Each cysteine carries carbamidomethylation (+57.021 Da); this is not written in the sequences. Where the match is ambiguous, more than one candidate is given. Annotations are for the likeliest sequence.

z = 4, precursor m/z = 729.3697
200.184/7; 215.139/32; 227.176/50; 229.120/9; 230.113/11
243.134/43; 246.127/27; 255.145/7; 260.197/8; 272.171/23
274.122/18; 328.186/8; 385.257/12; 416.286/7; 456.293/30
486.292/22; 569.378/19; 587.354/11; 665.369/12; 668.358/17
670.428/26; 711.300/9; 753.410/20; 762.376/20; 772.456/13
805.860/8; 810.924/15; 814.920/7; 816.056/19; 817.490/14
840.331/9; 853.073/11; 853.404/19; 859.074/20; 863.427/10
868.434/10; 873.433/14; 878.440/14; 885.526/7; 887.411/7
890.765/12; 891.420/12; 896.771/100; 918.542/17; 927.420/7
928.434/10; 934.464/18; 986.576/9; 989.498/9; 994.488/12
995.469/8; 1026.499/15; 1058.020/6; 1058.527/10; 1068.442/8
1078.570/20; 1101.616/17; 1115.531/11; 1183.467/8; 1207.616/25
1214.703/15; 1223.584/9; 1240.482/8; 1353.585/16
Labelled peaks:
272.171	y2 +PR
385.257	y3 +I
456.293	y4 +A
569.378	y5 +L
670.428	y6 +T
817.490	y7 +F
918.542	y8 +T
1078.570	y9 +C
1207.616	y10 +E
668.358	y11++ +K
753.410	y13++ +GL
810.924	y14++ +D
868.434	y15++ +D
989.498	y17++ +EI
1058.020	y18++ +H
1115.531	y19++ +D
1223.584	y21++ +SE
816.056	y21+++
859.074	y22+++ +E
896.771	y23+++ +L
934.464	y24+++ +I
227.176	b2 +II
255.145	y2-NH3
215.139	internal-TL
229.120	internal-ID
243.134	internal-LE
1058.527	y18++ 13C
Putative IDs:
1) IILESEDHEIDDGLKECTFTLAIPR (prob. 99%)
Modified residues: only the fixed ones
Calculated mass: 2913.4430 Da
Bond coverage: 20 of 24
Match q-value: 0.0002
Protein: Obscurin (PSYICH_LOCUS8494, A0A9P0GFX6)
Species: Psylliodes chrysocephalus

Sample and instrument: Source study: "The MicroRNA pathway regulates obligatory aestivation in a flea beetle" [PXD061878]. This sample is of Psylliodes chrysocephalus origin. Whole bodies of four females pooled, urea/thiourea extraction, chloroform/methanol precipitation, trypsin digestion in RapiGest, C18 StageTip cleanup; nano-LC reversed phase on Q Exactive HF, data-dependent top-10 HCD, label-free quantification in MaxQuant. Experimental condition: material: whole body, adult females (pool of 4). Peptides were produced with trypsin as the protease. Fragmentation type: HCD.